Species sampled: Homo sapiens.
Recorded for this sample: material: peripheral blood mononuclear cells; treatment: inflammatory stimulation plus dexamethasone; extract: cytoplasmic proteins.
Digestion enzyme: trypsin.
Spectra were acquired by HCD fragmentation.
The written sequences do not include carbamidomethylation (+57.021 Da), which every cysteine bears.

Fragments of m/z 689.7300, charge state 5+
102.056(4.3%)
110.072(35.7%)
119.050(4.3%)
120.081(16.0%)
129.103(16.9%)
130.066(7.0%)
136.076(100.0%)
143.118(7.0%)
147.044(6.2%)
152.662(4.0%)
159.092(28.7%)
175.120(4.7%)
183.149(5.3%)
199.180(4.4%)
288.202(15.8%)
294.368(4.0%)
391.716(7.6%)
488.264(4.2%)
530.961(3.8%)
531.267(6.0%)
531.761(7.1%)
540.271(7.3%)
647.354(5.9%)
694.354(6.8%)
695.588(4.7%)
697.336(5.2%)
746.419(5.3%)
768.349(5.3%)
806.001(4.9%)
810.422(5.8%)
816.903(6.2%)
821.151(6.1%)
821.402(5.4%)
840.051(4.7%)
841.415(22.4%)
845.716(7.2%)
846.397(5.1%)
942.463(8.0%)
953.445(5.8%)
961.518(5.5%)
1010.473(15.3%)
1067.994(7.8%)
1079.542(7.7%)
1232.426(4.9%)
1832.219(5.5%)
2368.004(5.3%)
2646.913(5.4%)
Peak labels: 136.08: imm(Y), 110.07: imm(H), 159.09: imm(W), 841.42: y6, 120.08: imm(F), 288.20: y2, 942.46: y7, 1079.54: y8, 540.27: y8++, 845.72: y19+++, 531.76: y8-NH3++, 694.35: y5, 531.27: y8-H2O++, 647.35: internal PIEHGI, 810.42: b7, 697.34: b6, 175.12: y1, 102.06: imm(E)
Ranked matches:
#1 YPIEHGIVTNWDDMEKIWHHTFYNELR isolated at M+1	likely
#2 YPIEHGIVTN[Deamidated]WDDMEKIWHHTFYNELR	unlikely
Either deamidation, or the instrument picked a heavier isotope.
Observed mass: 3443.614 Da (M+1 peak)